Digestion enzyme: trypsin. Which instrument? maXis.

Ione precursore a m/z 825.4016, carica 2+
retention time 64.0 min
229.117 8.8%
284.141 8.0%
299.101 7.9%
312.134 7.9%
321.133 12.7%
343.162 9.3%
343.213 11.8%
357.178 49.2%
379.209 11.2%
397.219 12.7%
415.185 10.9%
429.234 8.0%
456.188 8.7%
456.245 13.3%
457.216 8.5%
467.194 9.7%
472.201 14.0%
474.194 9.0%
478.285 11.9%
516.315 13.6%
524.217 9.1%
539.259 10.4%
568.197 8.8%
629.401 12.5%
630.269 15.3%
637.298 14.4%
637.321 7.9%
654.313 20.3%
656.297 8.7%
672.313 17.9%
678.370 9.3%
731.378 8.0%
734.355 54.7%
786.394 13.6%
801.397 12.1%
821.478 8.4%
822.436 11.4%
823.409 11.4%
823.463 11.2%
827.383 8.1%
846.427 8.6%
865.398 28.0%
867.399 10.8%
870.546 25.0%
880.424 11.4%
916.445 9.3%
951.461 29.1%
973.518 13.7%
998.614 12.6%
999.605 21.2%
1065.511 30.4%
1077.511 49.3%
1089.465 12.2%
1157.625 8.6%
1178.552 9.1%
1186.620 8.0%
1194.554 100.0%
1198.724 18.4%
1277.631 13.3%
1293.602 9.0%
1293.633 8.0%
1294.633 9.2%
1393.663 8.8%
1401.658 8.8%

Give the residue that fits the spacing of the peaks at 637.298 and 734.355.
That is a gap of 97.057, so it matches proline (P) (residue mass 97.053).

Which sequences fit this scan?
- IDQVESLMPLMDMK	almost certain, 99%

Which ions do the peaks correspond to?
- y10, 1194.55
- y6, 734.36
- b3, 357.18
- y9, 1065.51
- y7, 865.40
- b6-H2O, 654.31
- b6, 672.31
- y5, 637.30
- int. DQVE, 472.20
- b4, 456.25
- int. DQV, 343.16
- b8, 916.45
- y11 isotope, 1294.63
- y4, 524.22
- b2, 229.12
- y11, 1293.63
- int. VESL, 429.23

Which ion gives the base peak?
Peak at m/z 1194.554, assigned y10: the last 10 residues (ESLMPLMDMK), charge 1+.